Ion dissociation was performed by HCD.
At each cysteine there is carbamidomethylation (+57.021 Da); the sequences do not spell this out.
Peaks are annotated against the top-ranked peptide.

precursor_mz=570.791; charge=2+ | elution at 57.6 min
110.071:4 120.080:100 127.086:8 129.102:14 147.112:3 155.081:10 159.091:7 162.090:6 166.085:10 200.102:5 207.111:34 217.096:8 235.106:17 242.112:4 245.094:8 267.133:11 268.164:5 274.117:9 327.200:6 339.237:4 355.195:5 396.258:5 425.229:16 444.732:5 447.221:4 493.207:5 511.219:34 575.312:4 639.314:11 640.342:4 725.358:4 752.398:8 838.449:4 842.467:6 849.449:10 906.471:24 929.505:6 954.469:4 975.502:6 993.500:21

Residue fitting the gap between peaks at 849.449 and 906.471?
The gap comes to 57.022. The residue that fits is glycine (G), residue mass 57.021.

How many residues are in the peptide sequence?
Peptide length = 10 residues.

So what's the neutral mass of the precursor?
Mass (neutral) 1139.567 Da, computed as (m/z − 1.00728) × 2.

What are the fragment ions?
{"imm(F)": 120.080, "a2": 207.111, "y4": 511.219, "y8": 906.471, "y9": 993.500, "b2": 235.106, "y7++": 425.229, "y5": 639.314, "y2": 267.133, "y1": 166.085, "y7": 849.449, "internal GP": 155.081, "b3-H2O": 274.117, "y6": 752.398, "internal GP-CO": 127.086, "b2-H2O": 217.096, "internal PM(+15.99)": 245.094, "y8-CH4SO": 842.467, "y9-CH4SO": 929.505, "internal GPLK": 396.258, "y4-H2O": 493.207, "internal GPL": 268.164, "internal SGPL": 355.195, "y8-H2O++": 444.732, "y4-CH4SO": 447.221, "internal SGP": 242.112, "y5-CH4SO": 575.312, "internal PLK": 339.237}

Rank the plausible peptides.
FSGPLKPM(+15.99)TF
Estimated probability: 0.99

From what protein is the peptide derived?
Cadherin-17 (CDH17, Q12864), residues 27 to 36.

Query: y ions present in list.
y1, y2, y4, y5, y6, y7, y8 and y9.

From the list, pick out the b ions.
b2.